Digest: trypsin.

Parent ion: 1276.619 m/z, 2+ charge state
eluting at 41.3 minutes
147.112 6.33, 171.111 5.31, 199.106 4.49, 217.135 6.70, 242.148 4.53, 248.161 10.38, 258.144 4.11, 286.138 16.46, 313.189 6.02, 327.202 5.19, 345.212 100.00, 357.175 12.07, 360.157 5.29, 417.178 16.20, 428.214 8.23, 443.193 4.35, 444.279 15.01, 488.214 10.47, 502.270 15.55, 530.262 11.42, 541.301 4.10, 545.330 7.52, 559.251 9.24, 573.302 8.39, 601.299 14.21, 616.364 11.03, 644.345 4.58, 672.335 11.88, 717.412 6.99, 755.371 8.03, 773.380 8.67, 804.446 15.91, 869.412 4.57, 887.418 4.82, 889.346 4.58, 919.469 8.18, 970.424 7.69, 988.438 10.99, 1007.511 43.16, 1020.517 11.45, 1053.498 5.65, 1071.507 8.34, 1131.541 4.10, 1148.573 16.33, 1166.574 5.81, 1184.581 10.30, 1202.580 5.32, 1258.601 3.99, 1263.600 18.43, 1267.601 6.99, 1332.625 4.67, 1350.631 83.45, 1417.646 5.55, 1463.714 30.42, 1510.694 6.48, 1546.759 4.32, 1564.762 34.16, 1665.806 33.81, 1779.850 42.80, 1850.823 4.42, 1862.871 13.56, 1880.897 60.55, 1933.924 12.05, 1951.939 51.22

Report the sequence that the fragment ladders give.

The 2+ precursor ion, m/z 1276.619, has neutral mass 2551.223 Da.

Starting from water plus a proton (19.018), the y series reads from the C-terminus:
y1 147.112: +128.094 = K
y2 248.161: +101.049 = T
y3 345.212: +97.051 = P
y4 444.279: +99.067 = V
y5 545.330: +101.051 = T
y6 616.364: +71.034 = A
y7 717.412: +101.048 = T
y8 804.446: +87.034 = S
y9 919.469: +115.023 = D
y10 1020.517: +101.048 = T
y11 1148.573: +128.056 = Q
y12 1263.600: +115.027 = D
y13 1350.631: +87.031 = S
y14 1463.714: +113.083 = L/I
y15 1564.762: +101.048 = T
y16 1665.806: +101.044 = T
y17 1779.850: +114.044 = N
y18 1880.897: +101.047 = T
y19 1951.939: +71.042 = A
From the last y ion to the whole peptide (MH+): 600.29 = an unassigned stretch

The b series goes from the N-terminus, and its starting value is a proton (1.007):
b? 360.157: +359.150 = an unassigned stretch
b? 417.178: +57.021 = G
b? 530.262: +113.084 = L/I
b? 601.299: +71.037 = A
b? 672.335: +71.036 = A
b? 773.380: +101.045 = T
b? 887.418: +114.038 = N

Combined: (359.150 Da)GLAATNTTLSDQTDSTATVPTK. These steps give only the mass of each gap. Any L could be I.

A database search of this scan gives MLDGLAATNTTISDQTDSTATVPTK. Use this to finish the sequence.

359.150 Da is MLD, whose residues add up to 359.151.
Whole peptide: calculated 2551.232 Da, measured 2551.223.

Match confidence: 99%
Assignments: 345.212 y3; 1350.631 y13; 1880.897 y18; 1951.939 y19; 1779.850 y17; 1564.762 y15; 1665.806 y16; 1463.714 y14; 1263.600 y12; 286.138 LDG internal; 1148.573 y11; 417.178 b4; 804.446 y8; 502.270 a5; 444.279 y4; 601.299 b6; 357.175 DGLA internal; 1933.924 y19-H2O; 672.335 b7; 1020.517 y10; 530.262 b5; 616.364 y6; 248.161 y2; 773.380 b8; 573.302 a6; 1071.507 b11-H2O; 919.469 y9; 755.371 b8-H2O; 545.330 y5; 717.412 y7; 1267.601 parent-H2O(2+); 217.135 a2; 147.112 y1; 1202.580 y24-NH3(2+); 171.111 GL internal; 360.157 b3; 327.202 y3-H2O; 887.418 b9; 1332.625 y13-H2O; 644.345 a7; 869.412 b9-H2O; 242.148 GLA internal; 199.106 PT internal; 1546.759 y15-H2O; 1131.541 y11-NH3